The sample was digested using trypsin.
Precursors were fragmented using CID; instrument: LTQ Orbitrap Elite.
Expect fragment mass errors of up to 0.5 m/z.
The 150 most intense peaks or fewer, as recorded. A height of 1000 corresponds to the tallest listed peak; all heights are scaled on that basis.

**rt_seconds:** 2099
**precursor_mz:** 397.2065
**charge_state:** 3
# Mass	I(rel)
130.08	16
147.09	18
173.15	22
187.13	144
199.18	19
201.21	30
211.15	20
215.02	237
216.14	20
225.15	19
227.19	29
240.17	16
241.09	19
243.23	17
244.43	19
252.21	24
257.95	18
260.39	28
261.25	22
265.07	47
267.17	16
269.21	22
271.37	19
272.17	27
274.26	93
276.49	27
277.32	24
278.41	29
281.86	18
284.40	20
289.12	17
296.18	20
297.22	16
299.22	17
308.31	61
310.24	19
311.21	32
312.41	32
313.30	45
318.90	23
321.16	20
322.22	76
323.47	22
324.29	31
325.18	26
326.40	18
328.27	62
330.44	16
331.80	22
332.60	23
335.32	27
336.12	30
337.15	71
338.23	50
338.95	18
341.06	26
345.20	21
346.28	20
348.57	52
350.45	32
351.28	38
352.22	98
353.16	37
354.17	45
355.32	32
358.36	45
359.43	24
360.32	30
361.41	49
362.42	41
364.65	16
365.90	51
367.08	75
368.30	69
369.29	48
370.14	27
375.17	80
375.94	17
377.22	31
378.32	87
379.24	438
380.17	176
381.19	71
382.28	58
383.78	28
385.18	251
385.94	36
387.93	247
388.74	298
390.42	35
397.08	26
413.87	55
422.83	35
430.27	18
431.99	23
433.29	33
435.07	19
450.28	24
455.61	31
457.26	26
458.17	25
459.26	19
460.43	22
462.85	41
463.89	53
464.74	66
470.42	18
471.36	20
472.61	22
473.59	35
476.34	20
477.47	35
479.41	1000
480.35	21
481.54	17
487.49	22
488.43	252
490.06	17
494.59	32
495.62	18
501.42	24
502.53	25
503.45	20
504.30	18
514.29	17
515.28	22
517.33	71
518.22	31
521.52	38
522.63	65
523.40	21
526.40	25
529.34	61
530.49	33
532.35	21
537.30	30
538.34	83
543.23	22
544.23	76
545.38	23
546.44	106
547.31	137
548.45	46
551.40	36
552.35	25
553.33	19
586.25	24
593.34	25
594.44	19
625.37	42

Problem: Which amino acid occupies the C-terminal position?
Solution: Lysine, symbol K.

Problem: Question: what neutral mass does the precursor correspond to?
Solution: From (m/z − 1.00728) × 3 we get 1188.598 Da.

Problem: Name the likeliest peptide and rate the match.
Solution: DVIESVNTANK (prob. 99%)

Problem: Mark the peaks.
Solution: 187.13 [a2], 215.02 [b2], 274.26 [y5++], 379.24 [b7++], 479.41 [y9-H2O++], 488.43 [y9++], 544.23 [b5], 545.38 [b5 M+1], 547.31 [y5], 548.45 [y5 M+1]

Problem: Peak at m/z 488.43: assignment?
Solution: Ion y9++ is the peak at m/z 488.43: the last 9 residues (IESVNTANK), charge 2+.

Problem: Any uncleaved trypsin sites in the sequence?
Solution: No.

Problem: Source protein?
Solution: P-type Ca(2+) transporter (BN1095_260025, A0A069A961), residues 569 to 579; number of other genes with the same peptide: 3.